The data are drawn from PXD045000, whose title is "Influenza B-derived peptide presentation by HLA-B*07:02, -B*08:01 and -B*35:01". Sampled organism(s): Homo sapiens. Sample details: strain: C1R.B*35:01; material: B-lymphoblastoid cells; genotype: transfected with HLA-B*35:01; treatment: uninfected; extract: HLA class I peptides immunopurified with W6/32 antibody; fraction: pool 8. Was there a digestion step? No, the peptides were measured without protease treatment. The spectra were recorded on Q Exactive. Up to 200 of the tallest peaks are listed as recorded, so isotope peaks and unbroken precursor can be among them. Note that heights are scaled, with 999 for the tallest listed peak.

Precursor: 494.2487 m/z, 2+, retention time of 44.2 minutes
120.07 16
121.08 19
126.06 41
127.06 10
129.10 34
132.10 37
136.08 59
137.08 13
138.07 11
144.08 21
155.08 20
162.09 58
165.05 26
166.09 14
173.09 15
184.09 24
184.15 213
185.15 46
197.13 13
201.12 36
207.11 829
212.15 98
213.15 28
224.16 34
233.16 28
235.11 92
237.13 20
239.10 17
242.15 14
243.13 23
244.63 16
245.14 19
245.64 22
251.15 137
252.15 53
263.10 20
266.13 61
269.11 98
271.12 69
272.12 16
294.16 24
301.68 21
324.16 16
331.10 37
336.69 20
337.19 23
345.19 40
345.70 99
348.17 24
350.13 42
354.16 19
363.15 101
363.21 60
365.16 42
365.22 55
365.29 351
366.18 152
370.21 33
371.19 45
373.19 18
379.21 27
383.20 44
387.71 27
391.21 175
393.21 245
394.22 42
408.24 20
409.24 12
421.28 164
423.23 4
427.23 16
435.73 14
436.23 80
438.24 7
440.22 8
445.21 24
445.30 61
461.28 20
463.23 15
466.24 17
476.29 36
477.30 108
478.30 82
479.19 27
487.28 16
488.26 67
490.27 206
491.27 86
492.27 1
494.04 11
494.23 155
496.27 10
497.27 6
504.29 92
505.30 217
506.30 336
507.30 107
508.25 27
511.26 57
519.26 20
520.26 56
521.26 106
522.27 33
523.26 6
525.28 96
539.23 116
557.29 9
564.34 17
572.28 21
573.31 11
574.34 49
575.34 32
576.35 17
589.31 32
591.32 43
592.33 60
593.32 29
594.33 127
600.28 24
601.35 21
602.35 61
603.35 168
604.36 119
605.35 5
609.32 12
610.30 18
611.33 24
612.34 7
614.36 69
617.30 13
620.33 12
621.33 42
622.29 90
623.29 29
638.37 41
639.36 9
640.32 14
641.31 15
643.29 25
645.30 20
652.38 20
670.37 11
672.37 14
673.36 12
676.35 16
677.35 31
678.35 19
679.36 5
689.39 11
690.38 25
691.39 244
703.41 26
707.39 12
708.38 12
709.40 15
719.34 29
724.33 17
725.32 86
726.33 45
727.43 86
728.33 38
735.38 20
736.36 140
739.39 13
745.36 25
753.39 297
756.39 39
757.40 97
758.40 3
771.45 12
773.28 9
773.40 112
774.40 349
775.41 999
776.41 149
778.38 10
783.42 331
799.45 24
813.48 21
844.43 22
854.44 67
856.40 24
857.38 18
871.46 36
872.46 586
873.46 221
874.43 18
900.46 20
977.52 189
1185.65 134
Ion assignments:
132.10 y1
207.11 a2
235.11 b2
242.15 y2-H2O
243.13 y2-NH3
350.13 b3
370.21 y3-H2O
371.19 y3-NH3
445.21 b4-H2O
508.25 y4-NH3
525.28 y4
572.28 a5
600.28 b5
621.33 y5-NH3
638.37 y5
728.33 b6
735.38 y6-H2O
736.36 y6-NH3
753.39 y6
856.40 b7
900.46 y7
Likeliest peptide: SFDLHQQL
P(correct): 99%
Other possibilities: none found
Formula: C44H66N12O14
Share of listed intensity explained: 15%
Backbone bonds with an ion: 7 of 7
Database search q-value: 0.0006
Protein match: Zinc finger protein 226 (ZNF226, Q9NYT6)
Residues: 266-273